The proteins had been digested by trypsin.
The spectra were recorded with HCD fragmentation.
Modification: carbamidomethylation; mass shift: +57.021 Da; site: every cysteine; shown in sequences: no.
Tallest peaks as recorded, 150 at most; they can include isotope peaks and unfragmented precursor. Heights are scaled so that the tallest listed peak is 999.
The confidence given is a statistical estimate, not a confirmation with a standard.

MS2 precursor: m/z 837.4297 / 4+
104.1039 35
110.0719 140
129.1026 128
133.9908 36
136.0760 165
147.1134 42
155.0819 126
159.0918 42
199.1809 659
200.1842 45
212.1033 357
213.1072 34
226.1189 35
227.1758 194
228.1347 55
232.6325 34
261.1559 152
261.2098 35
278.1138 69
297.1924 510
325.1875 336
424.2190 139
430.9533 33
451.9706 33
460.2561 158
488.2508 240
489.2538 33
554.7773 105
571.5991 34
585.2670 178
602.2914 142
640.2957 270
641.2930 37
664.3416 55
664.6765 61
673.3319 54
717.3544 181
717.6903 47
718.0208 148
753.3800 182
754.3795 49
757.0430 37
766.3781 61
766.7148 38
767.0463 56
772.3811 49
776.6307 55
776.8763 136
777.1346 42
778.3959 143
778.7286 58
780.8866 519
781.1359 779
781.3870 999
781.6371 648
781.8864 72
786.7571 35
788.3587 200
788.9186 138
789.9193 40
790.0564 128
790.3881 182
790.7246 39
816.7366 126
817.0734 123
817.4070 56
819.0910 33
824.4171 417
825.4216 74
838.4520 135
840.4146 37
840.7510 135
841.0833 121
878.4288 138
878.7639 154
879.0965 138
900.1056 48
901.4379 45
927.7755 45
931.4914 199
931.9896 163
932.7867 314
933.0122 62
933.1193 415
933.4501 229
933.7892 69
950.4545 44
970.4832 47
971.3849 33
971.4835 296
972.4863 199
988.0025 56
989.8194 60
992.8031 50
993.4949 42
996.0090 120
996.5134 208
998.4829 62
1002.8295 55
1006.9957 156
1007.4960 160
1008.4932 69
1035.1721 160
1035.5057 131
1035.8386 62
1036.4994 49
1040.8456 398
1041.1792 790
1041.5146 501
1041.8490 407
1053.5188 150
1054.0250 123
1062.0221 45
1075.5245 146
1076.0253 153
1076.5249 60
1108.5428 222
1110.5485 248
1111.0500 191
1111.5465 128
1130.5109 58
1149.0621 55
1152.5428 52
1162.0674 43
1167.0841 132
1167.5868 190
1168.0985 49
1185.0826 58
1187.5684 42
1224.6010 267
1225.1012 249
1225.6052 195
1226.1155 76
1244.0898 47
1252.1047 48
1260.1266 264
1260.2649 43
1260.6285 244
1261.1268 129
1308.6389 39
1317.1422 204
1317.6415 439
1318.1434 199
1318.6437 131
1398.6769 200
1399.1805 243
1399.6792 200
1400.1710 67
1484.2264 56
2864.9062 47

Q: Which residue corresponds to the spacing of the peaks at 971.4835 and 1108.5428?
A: The spacing comes out at 137.0593. That corresponds to histidine (H), residue mass 137.0589.

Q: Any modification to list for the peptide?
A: None.

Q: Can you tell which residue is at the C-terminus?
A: That is lysine (K).

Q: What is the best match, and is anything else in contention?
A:
#1 IIPGGIYNADLNDEWVQRALHFAISEYNK (very high)

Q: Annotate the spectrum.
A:
- 147.1134: y1
- 261.1559: y2
- 424.2190: y3
- 640.2957: y5
- 753.3800: y6
- 824.4171: y7
- 971.4835: y8
- 1108.5428: y9
- 554.7773: y9(2+)
- 788.9186: y13(2+)
- 931.4914: y15(2+)
- 996.0090: y16(2+)
- 664.3416: y16(3+)
- 1053.5188: y17(2+)
- 1110.5485: y18(2+)
- 1167.0841: y19(2+)
- 778.3959: y19(3+)
- 1224.6010: y20(2+)
- 816.7366: y20(3+)
- 1260.1266: y21(2+)
- 840.4146: y21(3+)
- 1317.1422: y22(2+)
- 878.4288: y22(3+)
- 1398.6769: y23(2+)
- 932.7867: y23(3+)
- 970.4832: y24(3+)
- 1040.8456: y27(3+)
- 780.8866: y27(4+)
- 227.1758: b2
- 129.1026: y1-H2O
- 1308.6389: y22-NH3(2+)
- 996.5134: b10-H2O
- 199.1809: a2
- 155.0819: internal-PG
- 212.1033: internal-PGG
- 228.1347: internal-LN
- 278.1138: internal-YN
- 325.1875: internal-IPGG
- 488.2508: internal-PGGIY
- 602.2914: internal-PGGIYN
- 110.0719: imm(H)
- 136.0760: imm(Y)
- 159.0918: imm(W)
- 200.1842: a2+i
- 213.1072: internal-PGG+i
- 489.2538: internal-PGGIY+i
- 641.2930: y5+i
- 664.6765: y16(3+)+i
- 754.3795: y6+i
- 778.7286: y19(3+)+i
- 781.1359: y27(4+)+i
- 781.3870: y27(4+)+2i
- 781.6371: y27(4+)+3i
- 817.0734: y20(3+)+i
- 817.4070: y20(3+)+2i
- 825.4216: y7+i
- 878.7639: y22(3+)+i
- 879.0965: y22(3+)+2i
- 931.9896: y15(2+)+i
- 933.1193: y23(3+)+i
- 933.4501: y23(3+)+2i
- 933.7892: y23(3+)+3i
- 972.4863: y8+i
- 1041.1792: y27(3+)+i
- 1041.5146: y27(3+)+2i
- 1041.8490: y27(3+)+3i
- 1054.0250: y17(2+)+i
- 1111.0500: y18(2+)+i
- 1111.5465: y18(2+)+2i
- 1167.5868: y19(2+)+i
- 1168.0985: y19(2+)+2i
- 1225.1012: y20(2+)+i
- 1225.6052: y20(2+)+2i
- 1226.1155: y20(2+)+3i
- 1260.6285: y21(2+)+i
- 1261.1268: y21(2+)+2i
- 1317.6415: y22(2+)+i
- 1318.1434: y22(2+)+2i
- 1318.6437: y22(2+)+3i
- 1399.1805: y23(2+)+i
- 1399.6792: y23(2+)+2i
- 1400.1710: y23(2+)+3i